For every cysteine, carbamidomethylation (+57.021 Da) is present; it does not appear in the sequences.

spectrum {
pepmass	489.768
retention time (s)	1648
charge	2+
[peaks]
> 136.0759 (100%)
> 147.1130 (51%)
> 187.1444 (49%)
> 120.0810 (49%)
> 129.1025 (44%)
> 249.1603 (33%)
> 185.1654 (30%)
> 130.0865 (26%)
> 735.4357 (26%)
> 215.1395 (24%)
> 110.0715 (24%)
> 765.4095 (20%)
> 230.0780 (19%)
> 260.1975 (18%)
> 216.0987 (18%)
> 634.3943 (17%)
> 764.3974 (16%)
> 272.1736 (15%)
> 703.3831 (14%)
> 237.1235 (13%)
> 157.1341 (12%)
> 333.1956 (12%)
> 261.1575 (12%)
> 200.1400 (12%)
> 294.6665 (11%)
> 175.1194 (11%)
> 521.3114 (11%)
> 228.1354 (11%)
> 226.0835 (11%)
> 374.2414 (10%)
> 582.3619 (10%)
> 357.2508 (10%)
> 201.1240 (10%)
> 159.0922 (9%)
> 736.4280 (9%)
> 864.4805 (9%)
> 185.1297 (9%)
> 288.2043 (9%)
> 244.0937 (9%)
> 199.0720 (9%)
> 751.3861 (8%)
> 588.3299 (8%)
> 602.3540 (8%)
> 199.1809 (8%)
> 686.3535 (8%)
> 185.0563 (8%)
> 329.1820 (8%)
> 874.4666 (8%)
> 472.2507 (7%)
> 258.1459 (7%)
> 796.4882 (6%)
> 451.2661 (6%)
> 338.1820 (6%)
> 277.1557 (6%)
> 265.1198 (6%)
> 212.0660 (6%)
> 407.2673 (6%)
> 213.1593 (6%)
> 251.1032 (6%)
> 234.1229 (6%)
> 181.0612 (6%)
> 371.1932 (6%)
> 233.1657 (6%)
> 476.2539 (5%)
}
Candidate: NETLNFLK (confidence 75%); or NETLNFIK (confidence 20%)
Mass alone cannot separate the I and L versions.
Marked peaks, taking the likeliest candidate:
- 147.1130: y1
- 120.0810: imm. F
- 129.1025: y1-H2O
- 130.0865: y1-NH3
- 735.4357: y6
- 260.1975: y2
- 216.0987: a2
- 634.3943: y5
- 261.1575: y4 2+
- 521.3114: y4
- 226.0835: b2-H2O
- 864.4805: y7
- 244.0937: b2
- 329.1820: int TLN
- 407.2673: y3
- 476.2539: int TLNF

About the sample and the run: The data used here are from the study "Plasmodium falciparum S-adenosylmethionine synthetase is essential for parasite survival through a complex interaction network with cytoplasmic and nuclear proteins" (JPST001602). Sample details: organism: Plasmodium falciparum; strain: NF54; extract: streptavidin pull-down of biotinylated proteins; method: nanoLC-MS/MS Orbitrap Exploris 480 DDA positive mode. Proteolysis: trypsin. Fragmentation by HCD.